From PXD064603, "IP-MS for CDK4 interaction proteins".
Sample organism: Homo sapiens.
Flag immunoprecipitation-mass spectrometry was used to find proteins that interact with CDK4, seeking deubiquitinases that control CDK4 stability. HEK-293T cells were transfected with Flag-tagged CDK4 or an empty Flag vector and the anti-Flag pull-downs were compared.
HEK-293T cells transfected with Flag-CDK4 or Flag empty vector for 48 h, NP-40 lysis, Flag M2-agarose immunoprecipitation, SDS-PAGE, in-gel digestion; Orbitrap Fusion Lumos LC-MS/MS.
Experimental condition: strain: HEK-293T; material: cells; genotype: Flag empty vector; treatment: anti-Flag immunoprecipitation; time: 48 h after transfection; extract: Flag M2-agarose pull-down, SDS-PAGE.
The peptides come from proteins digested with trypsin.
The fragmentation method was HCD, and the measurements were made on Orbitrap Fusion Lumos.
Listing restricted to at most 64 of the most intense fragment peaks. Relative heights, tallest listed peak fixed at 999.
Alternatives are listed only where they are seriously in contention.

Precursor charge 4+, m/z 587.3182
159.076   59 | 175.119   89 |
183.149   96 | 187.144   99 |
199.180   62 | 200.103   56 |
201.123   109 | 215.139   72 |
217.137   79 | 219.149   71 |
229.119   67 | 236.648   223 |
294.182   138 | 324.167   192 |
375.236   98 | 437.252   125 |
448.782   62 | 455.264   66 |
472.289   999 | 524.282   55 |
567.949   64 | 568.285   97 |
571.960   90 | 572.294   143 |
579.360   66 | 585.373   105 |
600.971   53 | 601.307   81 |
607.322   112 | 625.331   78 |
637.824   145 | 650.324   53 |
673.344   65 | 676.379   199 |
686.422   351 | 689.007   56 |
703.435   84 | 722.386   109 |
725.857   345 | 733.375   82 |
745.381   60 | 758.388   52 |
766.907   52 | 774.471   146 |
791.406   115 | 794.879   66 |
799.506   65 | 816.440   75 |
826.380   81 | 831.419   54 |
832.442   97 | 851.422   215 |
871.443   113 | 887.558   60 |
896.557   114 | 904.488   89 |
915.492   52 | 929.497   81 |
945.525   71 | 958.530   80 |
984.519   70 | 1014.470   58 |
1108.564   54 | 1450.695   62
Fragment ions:
m/z 175.119: y1
m/z 375.236: y3
m/z 472.289: y4
m/z 236.648: y4^2
m/z 585.373: y5
m/z 686.422: y6
m/z 799.506: y7
m/z 896.557: y8
m/z 448.782: y8^2
m/z 324.167: b3
m/z 437.252: b4
m/z 524.282: b5
m/z 625.331: b6
m/z 722.386: b7
m/z 851.422: b8
m/z 1108.564: b10
m/z 1450.695: b13
m/z 725.857: b13^2
m/z 455.264: y4-NH3
m/z 607.322: b6-H2O
m/z 187.144: int LT-CO
m/z 201.123: int IS
m/z 215.139: int LT
Top candidate: SVHISTPEKEPC[+71.0371]APLTIPSIR [leaning, 70%]